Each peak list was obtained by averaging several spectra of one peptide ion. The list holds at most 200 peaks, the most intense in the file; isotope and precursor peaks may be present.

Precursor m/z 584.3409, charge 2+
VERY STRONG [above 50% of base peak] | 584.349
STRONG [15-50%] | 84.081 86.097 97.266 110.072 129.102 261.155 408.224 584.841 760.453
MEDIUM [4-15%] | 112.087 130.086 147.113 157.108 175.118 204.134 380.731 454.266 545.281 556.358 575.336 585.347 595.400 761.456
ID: RAKPAVHFGGK
How sure: high, 99%
PTMs: none
Formula: C53H86N18O12
Calculated mass: 1166.6673 Da
Share of listed intensity explained: 83%
Order taken from the database: R1-V6
Peak assignments: 147.113 [y1 +K], 204.134 [y2 +G], 261.155 [y3 +G], 408.224 [y4 +F], 545.281 [y5 +H], 760.453 [b7], 380.731 [b7(2+)], 454.266 [b8(2+) +F], 129.102 [y1-18], 130.086 [y1-17], 575.336 [prec-18(2+)], 584.349 [prec(2+)], 84.081 [Imm-K-17], 110.072 [Imm-H], 112.087 [Imm-R-17], 584.841 [prec(2+) 13C], 585.347 [prec(2+) 13C2], 761.456 [b7 13C]

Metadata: Taxonomy: Escherichia coli. Peptide fragmentation: HCD.